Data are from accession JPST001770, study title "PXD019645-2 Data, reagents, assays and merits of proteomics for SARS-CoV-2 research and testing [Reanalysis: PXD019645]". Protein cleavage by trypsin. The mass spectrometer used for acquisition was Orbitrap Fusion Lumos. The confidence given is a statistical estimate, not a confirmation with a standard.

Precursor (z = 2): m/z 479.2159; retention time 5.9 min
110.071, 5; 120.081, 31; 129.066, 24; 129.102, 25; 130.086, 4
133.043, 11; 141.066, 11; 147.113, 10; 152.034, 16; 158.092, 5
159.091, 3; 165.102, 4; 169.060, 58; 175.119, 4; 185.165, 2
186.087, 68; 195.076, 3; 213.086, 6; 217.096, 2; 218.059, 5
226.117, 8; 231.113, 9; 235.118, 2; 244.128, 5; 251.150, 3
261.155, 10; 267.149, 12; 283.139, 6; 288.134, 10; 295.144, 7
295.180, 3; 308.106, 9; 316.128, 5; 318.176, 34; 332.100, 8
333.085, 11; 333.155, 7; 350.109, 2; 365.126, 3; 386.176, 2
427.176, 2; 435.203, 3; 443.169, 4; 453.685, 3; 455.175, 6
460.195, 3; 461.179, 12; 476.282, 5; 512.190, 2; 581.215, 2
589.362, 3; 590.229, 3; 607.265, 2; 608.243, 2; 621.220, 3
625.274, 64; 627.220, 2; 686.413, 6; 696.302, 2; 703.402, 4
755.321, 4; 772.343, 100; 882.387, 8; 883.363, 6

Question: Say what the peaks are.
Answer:
147.113	y(1)+ +K
261.155	y(2)+ +N
318.176	y(3)+ +G
625.274	y(5)+ +FC[Carbamidomethyl]
772.343	y(6)+ +F
186.087	b(2)+ +GQ
333.155	b(3)+ +F
129.102	y(1)-H2O+
130.086	y(1)-NH3+
244.128	y(2)-NH3+
460.195	y(4)-H2O+
461.179	y(4)-NH3+
608.243	y(5)-NH3+
755.321	y(6)-NH3+
169.060	b(2)-NH3+
316.128	b(3)-NH3+
158.092	a(2)+
218.059	int. C[Carbamidomethyl]G
267.149	int. FF-CO
295.144	int. FF
308.106	int. FC[Carbamidomethyl]
332.100	int. C[Carbamidomethyl]GN
365.126	int. FC[Carbamidomethyl]G
455.175	int. FFC[Carbamidomethyl]
120.081	imm F
133.043	imm C(cam)

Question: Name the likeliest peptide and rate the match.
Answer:
1) GQFFC[Carbamidomethyl]GNK	99%